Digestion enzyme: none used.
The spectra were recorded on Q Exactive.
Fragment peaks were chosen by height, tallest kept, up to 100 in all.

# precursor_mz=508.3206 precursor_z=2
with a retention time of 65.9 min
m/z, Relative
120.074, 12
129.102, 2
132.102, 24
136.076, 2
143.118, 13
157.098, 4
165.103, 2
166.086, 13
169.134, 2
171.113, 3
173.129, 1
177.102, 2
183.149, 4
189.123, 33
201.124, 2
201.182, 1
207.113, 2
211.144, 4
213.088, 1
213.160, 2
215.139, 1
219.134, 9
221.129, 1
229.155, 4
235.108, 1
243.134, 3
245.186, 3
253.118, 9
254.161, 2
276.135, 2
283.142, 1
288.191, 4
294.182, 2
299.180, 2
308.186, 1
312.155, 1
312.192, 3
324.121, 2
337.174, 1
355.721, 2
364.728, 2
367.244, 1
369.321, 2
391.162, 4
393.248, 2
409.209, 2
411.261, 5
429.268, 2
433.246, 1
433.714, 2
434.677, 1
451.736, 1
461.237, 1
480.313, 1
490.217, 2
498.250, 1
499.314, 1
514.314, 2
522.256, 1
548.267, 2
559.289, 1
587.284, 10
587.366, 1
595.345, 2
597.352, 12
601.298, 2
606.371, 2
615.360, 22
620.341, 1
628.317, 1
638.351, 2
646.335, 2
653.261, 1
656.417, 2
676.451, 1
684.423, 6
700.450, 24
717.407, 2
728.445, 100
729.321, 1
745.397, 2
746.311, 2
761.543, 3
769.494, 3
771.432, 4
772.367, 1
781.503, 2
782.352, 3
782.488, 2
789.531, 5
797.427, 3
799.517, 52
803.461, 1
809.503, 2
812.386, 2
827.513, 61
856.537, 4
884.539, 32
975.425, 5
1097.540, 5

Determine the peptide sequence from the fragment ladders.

The precursor sits at m/z 508.3206 with charge 2+, so the neutral mass is 1014.627 Da.

y ions: C-terminus first, starting mass water plus a proton (19.018):
y1 132.102: +113.084 = L/I
y2 189.123: +57.021 = G
y3 288.191: +99.068 = V
Final y -> MH+: 727.44 = an unassigned stretch

Series: b; read from: N-terminus; start: a proton (1.007):
b2 254.161: +253.154 = a gap consistent with P + R
b3 367.244: +113.083 = L/I
b4 514.314: +147.070 = F
b5 615.360: +101.046 = T
b6 728.445: +113.085 = L/I
b7 827.513: +99.068 = V
b8 884.539: +57.026 = G
From the final b ion to the full peptide (MH+, water subtracted): 113.08 = L/I

Putting the steps together: <gap 253.154>LFTLVGL. This is not a full sequence. Leu and Ile weigh the same, so both are written L.

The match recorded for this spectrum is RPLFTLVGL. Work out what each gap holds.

253.154 Da is RP, whose residues add up to 253.154.
The peptide's calculated mass is 1014.623 Da.

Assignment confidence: 99%
Peak annotations:
129.102  int(VG-CO)
132.102  y1
157.098  int(VG)
171.113  y2-H2O
183.149  int(PL-CO)
189.123  y2
211.144  int(PL)
213.160  int(LV)
215.139  int(TL)
254.161  b2
288.191  y3
299.180  b5-H2O^2
308.186  b5^2
355.721  b6-H2O^2
364.728  b6^2
367.244  b3
499.314  prec-H2O^2
514.314  b4
587.366  a5
597.352  b5-H2O
615.360  b5
700.450  a6
728.445  b6
799.517  a7
809.503  b7-H2O
827.513  b7
856.537  a8
884.539  b8